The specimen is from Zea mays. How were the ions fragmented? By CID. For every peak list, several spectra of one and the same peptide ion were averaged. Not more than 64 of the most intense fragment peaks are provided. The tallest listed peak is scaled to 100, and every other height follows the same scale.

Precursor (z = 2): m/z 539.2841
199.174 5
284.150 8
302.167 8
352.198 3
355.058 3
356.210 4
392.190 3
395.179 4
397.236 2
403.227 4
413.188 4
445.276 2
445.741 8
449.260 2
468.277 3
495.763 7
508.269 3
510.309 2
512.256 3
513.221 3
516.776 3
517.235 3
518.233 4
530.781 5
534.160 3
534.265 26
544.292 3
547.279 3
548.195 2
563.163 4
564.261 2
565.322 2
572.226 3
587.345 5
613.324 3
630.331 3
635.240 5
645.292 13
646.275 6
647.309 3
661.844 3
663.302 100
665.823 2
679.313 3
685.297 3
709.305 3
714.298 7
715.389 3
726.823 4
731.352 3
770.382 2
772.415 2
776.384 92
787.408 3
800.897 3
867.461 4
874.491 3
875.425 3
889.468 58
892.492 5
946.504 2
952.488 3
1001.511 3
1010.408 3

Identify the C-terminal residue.
R = arginine.

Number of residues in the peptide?
The peptide is 9 residues long.

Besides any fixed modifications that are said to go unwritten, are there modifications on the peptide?
Negative.

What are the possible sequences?
STLLEMVER
Conf.: almost certain
Could also be: nothing close

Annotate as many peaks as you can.
302.167 (b3) | 356.210 (int. LLE) | 397.236 (b4-H2O) | 403.227 (y3) | 495.763 (y8(2+)) | 517.235 (y4-NH3) | 534.265 (y4) | 544.292 (b5) | 645.292 (y5-H2O) | 646.275 (y5-NH3) | 663.302 (y5) | 776.384 (y6) | 889.468 (y7)

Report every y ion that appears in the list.
y3, y4, y5, y6, y7 and y8.